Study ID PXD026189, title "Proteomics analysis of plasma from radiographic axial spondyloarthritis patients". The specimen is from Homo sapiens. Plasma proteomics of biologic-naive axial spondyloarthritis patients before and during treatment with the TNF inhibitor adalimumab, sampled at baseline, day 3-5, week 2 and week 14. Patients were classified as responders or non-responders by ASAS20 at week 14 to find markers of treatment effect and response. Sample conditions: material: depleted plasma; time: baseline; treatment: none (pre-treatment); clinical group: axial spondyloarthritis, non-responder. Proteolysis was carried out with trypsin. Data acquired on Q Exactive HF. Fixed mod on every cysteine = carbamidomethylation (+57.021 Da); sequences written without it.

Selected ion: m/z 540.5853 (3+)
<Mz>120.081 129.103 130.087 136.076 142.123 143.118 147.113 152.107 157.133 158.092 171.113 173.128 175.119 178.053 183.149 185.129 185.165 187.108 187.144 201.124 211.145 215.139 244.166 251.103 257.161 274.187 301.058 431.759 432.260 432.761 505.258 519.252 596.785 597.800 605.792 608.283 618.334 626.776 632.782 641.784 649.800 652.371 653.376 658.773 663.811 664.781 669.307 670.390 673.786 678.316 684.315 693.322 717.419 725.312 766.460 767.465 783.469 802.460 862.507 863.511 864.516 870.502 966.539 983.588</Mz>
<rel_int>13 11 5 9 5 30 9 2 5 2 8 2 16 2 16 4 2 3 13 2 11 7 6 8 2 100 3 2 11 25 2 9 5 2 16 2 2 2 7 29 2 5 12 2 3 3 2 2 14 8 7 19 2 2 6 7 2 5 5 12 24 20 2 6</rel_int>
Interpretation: no confident match